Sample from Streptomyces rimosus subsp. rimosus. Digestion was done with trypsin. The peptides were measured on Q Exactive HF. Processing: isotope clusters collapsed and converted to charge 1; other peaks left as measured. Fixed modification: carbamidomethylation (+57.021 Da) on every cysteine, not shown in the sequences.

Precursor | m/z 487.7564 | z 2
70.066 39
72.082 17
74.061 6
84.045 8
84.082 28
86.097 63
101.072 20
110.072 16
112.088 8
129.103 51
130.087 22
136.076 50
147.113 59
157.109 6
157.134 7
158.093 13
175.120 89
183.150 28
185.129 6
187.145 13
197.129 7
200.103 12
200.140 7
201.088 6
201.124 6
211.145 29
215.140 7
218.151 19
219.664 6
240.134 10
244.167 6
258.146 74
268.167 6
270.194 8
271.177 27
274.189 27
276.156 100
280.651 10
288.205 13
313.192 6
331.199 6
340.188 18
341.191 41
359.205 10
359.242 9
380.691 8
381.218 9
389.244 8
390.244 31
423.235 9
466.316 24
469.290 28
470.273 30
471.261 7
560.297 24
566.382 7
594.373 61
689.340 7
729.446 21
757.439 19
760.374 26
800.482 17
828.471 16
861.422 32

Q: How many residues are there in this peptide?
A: It has 8 residues.

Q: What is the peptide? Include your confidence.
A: LTAEHFTR
Est. probability: 0.99

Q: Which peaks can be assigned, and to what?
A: 175.120 = y1, 423.235 = y3, 560.297 = y4, 280.651 = y4^2, 689.340 = y5, 760.374 = y6, 380.691 = y6^2, 861.422 = y7, 215.140 = b2, 157.109 = y1-H2O, 158.093 = y1-NH3, 197.129 = b2-H2O, 268.167 = b3-H2O, 187.145 = a2, 74.061 = imm T, 84.045 = imm E-H2O, 86.097 = imm L/I, 110.072 = imm H, 112.088 = imm R-NH3

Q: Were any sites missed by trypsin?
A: Zero missed sites.

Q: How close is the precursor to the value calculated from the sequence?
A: Calculated m/z 487.7563 implies an error of +0.1 ppm.

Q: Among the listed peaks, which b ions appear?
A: b2.